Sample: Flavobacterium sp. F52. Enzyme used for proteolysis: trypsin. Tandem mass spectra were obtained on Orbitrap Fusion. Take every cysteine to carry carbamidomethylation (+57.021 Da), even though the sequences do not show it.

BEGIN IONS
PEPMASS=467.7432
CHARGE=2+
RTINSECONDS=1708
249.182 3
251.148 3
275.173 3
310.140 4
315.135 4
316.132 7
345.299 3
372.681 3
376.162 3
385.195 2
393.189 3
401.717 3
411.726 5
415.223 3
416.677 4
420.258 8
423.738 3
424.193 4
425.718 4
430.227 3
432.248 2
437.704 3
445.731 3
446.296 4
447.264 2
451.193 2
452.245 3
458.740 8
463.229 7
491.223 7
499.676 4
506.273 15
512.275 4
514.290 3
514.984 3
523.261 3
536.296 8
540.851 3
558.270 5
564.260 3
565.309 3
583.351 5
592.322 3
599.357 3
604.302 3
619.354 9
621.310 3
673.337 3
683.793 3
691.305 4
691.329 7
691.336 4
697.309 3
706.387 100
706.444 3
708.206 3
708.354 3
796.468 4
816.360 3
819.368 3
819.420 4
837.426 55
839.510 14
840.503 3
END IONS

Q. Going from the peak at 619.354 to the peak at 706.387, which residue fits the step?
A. Observed 87.033, residue mass 87.032, matched to serine (S).

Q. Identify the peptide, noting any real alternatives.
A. PMSILMSR - very strong, 99%

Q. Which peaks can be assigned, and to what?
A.
* 706.387 = y6
* 837.426 = y7
* 506.273 = y4
* 619.354 = y5
* 458.740 = prec-H2O++
* 316.132 = b3
* 819.420 = y7-H2O
* 393.189 = y3
* 673.337 = b6
* 376.162 = y3-NH3

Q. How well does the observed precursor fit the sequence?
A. Computed m/z 467.7461, giving -6.1 ppm error.

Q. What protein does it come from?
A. Bifunctional protein FolD (folD, A0ABY0M461, Flavobacterium anhuiense), residues 172 to 179.